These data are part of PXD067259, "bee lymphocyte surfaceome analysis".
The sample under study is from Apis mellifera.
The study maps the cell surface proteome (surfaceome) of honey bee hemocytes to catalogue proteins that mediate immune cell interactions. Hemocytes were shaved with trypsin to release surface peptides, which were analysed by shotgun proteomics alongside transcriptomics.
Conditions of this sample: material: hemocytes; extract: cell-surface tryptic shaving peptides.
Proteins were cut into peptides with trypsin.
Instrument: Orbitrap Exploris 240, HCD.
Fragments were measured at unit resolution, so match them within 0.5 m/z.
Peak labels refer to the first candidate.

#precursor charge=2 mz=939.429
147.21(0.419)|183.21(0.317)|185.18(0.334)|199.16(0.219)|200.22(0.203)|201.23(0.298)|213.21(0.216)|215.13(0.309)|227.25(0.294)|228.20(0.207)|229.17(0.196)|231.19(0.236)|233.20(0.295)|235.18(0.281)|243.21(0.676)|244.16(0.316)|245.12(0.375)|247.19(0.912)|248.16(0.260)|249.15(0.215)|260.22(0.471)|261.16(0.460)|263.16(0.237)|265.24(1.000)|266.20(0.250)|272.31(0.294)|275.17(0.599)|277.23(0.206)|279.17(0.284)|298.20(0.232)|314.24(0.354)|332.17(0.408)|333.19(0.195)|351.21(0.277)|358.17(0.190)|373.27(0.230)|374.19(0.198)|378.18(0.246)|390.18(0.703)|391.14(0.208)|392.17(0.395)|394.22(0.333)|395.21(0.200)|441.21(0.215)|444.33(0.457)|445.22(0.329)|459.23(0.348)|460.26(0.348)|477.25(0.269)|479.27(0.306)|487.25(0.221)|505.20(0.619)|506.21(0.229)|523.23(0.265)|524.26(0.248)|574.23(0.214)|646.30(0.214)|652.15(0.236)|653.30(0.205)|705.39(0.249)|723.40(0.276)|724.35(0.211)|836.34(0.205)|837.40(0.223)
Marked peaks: 147.21 -> y1; 260.22 -> y2; 265.24 -> a2; 275.17 -> b2-H2O; 373.27 -> y3; 390.18 -> b3-H2O; 391.14 -> b3-H2O 13C; 444.33 -> y4; 505.20 -> b4-H2O; 506.21 -> b4-H2O 13C; 523.23 -> b4; 652.15 -> b5-H2O
Call: EYDDFLDEFMEAIIK (good)
Modified residues: none | Theoretical neutral mass: 1876.8441 Da | Matched intensity: 27% | Bonds covered: 5 of 14 | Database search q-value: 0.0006 | Residues the ladder does not order: E1-D4, F5-E11